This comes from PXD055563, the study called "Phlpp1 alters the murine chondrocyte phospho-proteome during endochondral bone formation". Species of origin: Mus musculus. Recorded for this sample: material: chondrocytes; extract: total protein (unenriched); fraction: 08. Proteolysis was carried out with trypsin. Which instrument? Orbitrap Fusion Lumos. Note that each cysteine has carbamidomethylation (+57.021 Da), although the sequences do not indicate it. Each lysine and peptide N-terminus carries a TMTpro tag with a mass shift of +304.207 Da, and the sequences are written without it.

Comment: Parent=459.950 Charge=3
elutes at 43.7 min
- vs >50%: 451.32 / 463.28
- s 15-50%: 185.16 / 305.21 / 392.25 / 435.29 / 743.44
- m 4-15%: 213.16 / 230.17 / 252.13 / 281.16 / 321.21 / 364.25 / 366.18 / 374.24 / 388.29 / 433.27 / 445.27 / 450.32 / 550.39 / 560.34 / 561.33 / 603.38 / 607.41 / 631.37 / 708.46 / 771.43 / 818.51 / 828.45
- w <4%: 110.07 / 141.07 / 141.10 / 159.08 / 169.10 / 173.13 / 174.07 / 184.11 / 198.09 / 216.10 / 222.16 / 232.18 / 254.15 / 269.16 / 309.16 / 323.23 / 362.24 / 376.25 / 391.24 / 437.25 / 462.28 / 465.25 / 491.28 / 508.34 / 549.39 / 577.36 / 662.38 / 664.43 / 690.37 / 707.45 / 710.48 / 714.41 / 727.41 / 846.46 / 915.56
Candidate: SAPAT(-18.01)GGVK (highly likely, 90%)
Modified residues: dehydration on T5
Calculated mass: 1376.8273 Da
Neutral mass: 1376.828 Da
Residues whose order the peaks leave open: none
Ions assigned: T(-18.01)G internal at 141.07, AP-CO internal at 141.10, AP internal at 169.10, T(-18.01)GG internal at 198.09, PAT(-18.01) internal at 252.13, intact tag at 305.21, PAT(-18.01)G internal at 309.16, a1 at 364.25, PAT(-18.01)GG internal at 366.18, y5++ at 374.24, b1 at 392.25, a2 at 435.29, b2-H2O at 445.27, y1 at 451.32, b2 at 463.28, PAT(-18.01)GGV internal at 465.25, y2 at 550.39, b3 at 560.34, a4 at 603.38, y3 at 607.41, b4 at 631.37, y4 at 664.43, b5 at 714.41, a6 at 743.44, b6 at 771.43, y6 at 818.51, b7 at 828.45, y7 at 915.56